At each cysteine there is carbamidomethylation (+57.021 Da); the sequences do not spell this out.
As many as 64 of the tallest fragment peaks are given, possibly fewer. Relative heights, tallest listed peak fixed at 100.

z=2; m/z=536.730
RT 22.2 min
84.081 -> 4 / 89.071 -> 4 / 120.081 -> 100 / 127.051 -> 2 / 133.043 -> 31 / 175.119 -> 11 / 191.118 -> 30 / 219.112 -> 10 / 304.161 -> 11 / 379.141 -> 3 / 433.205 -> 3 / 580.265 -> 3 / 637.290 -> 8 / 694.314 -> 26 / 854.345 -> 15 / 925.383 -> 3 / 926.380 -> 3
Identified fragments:
120.08 → imm(F)
133.04 → imm(C(cam))
175.12 → y1
191.12 → a2
219.11 → b2
304.16 → y2
379.14 → b3
433.21 → y3
637.29 → y5
694.31 → y6
854.35 → y7
925.38 → y8
Assignment: FACGGFEER (confidence 99%)
Backbone bonds with an ion: 7 of 8; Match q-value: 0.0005; Observed mass: 1071.445 Da; Stretches of unproven order: G5-F6

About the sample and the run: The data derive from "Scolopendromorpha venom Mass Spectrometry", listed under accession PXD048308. Sample conditions: organism: Hemiscolopendra marginata; material: whole venom; extract: tryptic digest with spiked E. coli protein standards. Digested with trypsin. Measurements were performed with Q Exactive HF as the instrument.